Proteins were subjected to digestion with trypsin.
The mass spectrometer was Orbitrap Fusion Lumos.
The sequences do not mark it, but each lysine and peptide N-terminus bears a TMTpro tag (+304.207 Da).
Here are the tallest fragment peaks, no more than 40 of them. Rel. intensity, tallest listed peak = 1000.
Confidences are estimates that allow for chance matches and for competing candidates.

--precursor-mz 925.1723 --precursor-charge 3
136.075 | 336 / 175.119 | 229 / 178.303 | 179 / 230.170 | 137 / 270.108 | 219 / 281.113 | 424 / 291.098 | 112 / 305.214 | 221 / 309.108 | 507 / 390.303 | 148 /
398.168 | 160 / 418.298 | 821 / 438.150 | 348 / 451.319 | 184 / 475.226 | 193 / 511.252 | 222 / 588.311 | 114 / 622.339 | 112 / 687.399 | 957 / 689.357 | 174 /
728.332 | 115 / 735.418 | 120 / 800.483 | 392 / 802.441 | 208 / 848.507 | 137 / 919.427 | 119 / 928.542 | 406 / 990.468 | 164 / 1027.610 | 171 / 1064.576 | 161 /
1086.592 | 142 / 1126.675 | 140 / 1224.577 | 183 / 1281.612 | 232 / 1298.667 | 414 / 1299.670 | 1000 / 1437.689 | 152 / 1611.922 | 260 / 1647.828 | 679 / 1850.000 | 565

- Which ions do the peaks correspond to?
  175.119: y(1), 270.108: int PGD, 305.214: cleaved tag, 390.303: a(1), 418.298: b(1), 511.252: int PGDIQ, 687.399: b(4), 800.483: b(5), 919.427: y(7), 928.542: b(6), 990.468: y(8), 1027.610: b(7), 1126.675: b(8), 1224.577: y(10), 1437.689: y(13), 1647.828: y(15)

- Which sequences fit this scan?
  LPGDIQVVPIGVGPHANMQELER (confidence 0.99)

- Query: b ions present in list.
  b1, b4, b5, b6, b7 and b8.

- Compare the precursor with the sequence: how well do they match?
  m/z calculated: 925.1712. Resulting error: +1.2 ppm.

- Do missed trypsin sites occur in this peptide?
  No missed cleavages.